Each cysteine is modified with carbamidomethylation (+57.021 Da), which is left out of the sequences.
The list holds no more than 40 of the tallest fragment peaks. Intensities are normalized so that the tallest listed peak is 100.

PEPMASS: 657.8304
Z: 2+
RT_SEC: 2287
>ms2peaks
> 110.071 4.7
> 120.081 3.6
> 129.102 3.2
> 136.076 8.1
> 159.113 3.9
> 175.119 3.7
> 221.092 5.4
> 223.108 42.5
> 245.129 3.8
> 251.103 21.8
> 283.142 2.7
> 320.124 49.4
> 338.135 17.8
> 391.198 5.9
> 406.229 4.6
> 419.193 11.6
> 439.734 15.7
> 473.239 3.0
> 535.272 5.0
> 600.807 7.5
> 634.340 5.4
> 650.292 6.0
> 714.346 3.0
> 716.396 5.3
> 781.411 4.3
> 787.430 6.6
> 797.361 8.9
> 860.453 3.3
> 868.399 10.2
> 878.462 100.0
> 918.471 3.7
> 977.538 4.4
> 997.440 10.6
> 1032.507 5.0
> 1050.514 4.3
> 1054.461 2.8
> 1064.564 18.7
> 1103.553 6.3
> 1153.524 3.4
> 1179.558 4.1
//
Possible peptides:
* SYSVPFVETSAK 0.99
Modified residues: none
Calculated mass: 1313.6503 Da
Mass error: -3.1 ppm
Bond coverage: 7 of 11
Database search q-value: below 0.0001
Source protein: GTPase KRas (zgc:55558, A0A8D3ADW1)
Protein's organism: Scophthalmus maximus
Observed mass: 1313.646 Da
Residues whose order the peaks leave open: S1-Y2, T9-K12
Fragment matches:
immonium F 120.081
y1-H2O+ 129.102
immonium Y 136.076
a2+ 223.108
int(PF) 245.129
b2+ 251.103
b3-H2O+ 320.124
b3+ 338.135
y4+ 406.229
b4-H2O+ 419.193
y8++ 439.734
int(PFVE) 473.239
y5+ 535.272
y6+ 634.340
y7+ 781.411
y8-H2O+ 860.453
y8+ 878.462
y9+ 977.538
y10+ 1064.564
Likely interfering peptide: LPANMALEVEAR (2+, m/z 657.35): y1+ 175.119, y6+ 716.396, y7+ 787.430, y8+ 918.471, y10+ 1103.553

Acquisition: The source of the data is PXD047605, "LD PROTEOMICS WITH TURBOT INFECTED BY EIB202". Sample species: Scophthalmus maximus. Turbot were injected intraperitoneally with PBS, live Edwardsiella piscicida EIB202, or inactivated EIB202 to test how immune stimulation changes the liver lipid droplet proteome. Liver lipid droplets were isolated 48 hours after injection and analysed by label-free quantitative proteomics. Recorded for this sample: material: liver lipid droplets; time: 48 hours post-injection; treatment: PBS injection (control). Peptides were produced with trypsin as the protease. Fragmentation by HCD; spectra measured on Q Exactive HF.